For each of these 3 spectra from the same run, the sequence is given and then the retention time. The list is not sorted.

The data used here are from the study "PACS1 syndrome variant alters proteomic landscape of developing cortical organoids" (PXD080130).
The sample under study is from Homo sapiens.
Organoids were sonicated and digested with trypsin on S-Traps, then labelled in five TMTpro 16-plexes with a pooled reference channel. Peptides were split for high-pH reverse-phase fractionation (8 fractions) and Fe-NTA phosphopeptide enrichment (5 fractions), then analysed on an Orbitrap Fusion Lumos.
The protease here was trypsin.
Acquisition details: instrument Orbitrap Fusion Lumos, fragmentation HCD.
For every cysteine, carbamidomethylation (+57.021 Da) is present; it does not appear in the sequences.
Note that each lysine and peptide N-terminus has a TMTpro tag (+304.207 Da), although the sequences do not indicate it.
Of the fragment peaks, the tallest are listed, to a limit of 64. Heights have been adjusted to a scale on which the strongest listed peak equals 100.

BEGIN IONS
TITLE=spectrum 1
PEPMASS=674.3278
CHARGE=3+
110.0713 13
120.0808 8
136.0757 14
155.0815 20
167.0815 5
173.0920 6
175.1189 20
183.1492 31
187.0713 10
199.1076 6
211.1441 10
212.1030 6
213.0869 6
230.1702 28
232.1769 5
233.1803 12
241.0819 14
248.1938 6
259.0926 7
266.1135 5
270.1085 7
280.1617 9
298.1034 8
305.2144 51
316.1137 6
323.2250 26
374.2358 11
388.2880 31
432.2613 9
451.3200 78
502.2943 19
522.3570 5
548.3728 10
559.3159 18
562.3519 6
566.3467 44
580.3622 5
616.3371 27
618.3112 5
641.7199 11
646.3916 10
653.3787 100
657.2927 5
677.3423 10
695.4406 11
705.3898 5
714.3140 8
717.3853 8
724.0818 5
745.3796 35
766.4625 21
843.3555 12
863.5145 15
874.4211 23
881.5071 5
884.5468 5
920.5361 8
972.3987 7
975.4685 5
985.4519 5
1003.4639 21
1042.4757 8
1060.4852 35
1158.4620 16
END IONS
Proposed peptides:
1. S[Phospho]QGGEEEGPLSDK (99%)
Peak assignments: [(653.38, "y3"), (451.32, "y1"), (305.21, "tag ion"), (566.35, "y2"), (1060.49, "b8-H3PO4"), (745.38, "b5-H3PO4"), (183.15, "internal-PL-CO"), (616.34, "b4-H3PO4"), (874.42, "b6-H3PO4"), (766.46, "y4"), (1003.46, "b7-H3PO4"), (155.08, "internal-GP"), (502.29, "b2-H3PO4"), (559.32, "b3-H3PO4"), (1158.46, "b8"), (863.51, "y5"), (241.08, "internal-EE-H2O"), (843.36, "b5"), (187.07, "internal-GE"), (211.14, "internal-PL"), (432.26, "y5++"), (920.54, "y6"), (298.10, "internal-GEE-H2O"), (714.31, "b4"), (972.40, "b6"), (259.09, "internal-EE"), (316.11, "internal-GEE"), (657.29, "b3")]
Eluted at 79.0 min

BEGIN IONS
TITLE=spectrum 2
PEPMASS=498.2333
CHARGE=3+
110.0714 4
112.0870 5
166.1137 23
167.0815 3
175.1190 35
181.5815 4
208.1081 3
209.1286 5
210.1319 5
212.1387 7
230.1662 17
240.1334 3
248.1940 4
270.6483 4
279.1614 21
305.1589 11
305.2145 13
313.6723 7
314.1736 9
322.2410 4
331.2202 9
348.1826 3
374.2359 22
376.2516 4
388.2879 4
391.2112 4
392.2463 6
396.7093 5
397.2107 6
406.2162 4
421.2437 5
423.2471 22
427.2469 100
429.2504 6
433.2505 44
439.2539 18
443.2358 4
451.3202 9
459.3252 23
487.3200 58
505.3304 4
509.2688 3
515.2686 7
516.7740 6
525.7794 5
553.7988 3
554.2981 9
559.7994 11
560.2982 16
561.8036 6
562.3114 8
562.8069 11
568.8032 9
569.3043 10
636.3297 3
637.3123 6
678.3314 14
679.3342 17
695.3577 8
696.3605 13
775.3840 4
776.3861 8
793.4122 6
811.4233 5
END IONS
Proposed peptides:
1. SLPS[Phospho]S[Phospho]PERR (95%)
Peak assignments: [(487.32, "b2-H2O"), (175.12, "y1"), (166.11, "y2++"), (279.16, "y4++"), (305.21, "tag ion"), (331.22, "y2"), (313.67, "y5-H3PO4++"), (392.25, "b1"), (112.09, "imm. R-NH3"), (505.33, "b2"), (270.65, "y4-NH3++"), (443.24, "y3-NH3")]
Eluted at 49.5 min

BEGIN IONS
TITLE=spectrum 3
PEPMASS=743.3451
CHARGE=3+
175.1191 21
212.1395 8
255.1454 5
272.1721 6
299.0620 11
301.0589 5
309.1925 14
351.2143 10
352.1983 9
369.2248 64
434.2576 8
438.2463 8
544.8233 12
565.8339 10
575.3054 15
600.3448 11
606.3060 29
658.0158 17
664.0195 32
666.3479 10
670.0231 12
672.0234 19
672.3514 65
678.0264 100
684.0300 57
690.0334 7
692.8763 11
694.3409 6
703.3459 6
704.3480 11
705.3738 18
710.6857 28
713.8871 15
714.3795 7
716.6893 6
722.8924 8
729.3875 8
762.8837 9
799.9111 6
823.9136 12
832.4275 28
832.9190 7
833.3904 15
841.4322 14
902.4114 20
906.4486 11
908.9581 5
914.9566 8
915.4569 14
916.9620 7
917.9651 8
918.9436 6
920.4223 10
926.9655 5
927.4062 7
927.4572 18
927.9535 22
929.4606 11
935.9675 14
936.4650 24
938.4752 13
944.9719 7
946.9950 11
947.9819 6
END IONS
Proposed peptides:
1. EGDVLRRS[Phospho]EEHS[Phospho]PPR (99%)
Peak assignments: [(369.22, "y3"), (606.31, "b3"), (710.69, "precursor-H3PO4+++"), (175.12, "y1"), (705.37, "b4"), (833.39, "y7-H3PO4"), (575.31, "y5-H3PO4"), (600.34, "b8-H3PO4++"), (704.35, "y6-H3PO4"), (565.83, "b7++"), (351.21, "y3-H2O"), (352.20, "y3-NH3"), (438.25, "y4-H3PO4"), (434.26, "b1"), (729.39, "b10-H3PO4++"), (272.17, "y2"), (255.15, "y2-NH3")]
Eluted at 35.4 min